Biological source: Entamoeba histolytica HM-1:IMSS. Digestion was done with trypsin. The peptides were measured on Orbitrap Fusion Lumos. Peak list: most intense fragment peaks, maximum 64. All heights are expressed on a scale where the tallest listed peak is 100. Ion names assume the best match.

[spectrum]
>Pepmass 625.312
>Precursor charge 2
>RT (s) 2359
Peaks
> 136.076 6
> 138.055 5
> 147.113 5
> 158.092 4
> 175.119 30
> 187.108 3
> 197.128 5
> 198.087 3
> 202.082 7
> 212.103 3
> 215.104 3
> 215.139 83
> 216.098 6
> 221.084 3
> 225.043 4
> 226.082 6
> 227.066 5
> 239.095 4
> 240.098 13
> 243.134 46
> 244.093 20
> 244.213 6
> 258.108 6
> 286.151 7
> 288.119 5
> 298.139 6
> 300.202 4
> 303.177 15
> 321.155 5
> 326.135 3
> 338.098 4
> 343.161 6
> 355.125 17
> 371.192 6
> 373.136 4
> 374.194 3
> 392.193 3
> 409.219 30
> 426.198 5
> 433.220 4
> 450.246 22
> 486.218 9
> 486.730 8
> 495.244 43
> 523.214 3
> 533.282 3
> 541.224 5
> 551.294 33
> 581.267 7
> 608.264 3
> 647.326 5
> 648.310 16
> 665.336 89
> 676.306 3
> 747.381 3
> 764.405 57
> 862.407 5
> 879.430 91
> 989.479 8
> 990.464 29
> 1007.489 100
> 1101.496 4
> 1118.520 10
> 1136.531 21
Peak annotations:
y1 +R 175.119
y2 +Q 303.177
y3 +F 450.246
y4 +T 551.294
y5 +N 665.336
y6 +V 764.405
y7 +D 879.430
y8 +Q 1007.489
y9 +E 1136.531
b2 +LE 243.134
b3 +Q 371.192
b4 +D 486.218
y1-NH3 158.092
y2-NH3 286.151
y3-NH3 433.220
y4-H2O 533.282
y5-H2O 647.326
y5-NH3 648.310
y6-NH3 747.381
y6-NH3++ 374.194
y7-NH3 862.407
y8-H2O 989.479
y8-NH3 990.464
y8-H2O++ 495.244
y9-H2O 1118.520
a2 215.139
int DV-CO 187.108
int NT-H2O 198.087
int DV 215.104
int NT 216.098
int EQ-H2O 240.098
int QD 244.093
int EQ 258.108
int QDV 343.161
int EQD-H2O 355.125
int EQD 373.136
Match: LEQDVNTFQR (prob. 0.99)
Chemical formula: C53H84N16O19
Theoretical neutral mass: 1248.6099 Da
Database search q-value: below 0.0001
From protein: Filopodin, putative (EHI_080740, C4M9P2)
Location: 917-926
Observed mass: 1248.609 Da
Order not fixed by the main ion series: none